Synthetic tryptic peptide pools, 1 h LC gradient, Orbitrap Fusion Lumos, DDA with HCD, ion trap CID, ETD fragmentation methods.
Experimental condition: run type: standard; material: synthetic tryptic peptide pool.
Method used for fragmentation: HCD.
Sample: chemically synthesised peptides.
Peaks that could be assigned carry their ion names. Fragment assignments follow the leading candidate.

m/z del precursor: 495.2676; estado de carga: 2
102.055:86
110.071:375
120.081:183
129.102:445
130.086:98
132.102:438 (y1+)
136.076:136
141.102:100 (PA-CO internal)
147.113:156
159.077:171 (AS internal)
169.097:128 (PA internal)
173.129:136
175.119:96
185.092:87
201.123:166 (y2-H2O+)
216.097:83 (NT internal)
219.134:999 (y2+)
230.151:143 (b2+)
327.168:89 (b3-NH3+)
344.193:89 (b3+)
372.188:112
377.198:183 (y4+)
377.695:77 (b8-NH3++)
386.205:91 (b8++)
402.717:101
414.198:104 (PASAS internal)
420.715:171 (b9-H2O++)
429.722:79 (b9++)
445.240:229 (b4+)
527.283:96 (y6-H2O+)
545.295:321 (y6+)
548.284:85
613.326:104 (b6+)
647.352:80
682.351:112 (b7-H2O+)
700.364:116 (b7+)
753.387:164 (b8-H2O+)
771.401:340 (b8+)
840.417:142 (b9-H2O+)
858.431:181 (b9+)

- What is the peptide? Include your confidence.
  TKNTPASASL [very strong, 99%]

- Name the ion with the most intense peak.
  The identity of the m/z 219.134 peak is y2+: the last 2 residues (SL), charge 1+.

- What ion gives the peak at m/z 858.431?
  Peak at m/z 858.431, assigned b9+: the first 9 residues (TKNTPASAS), charge 1+.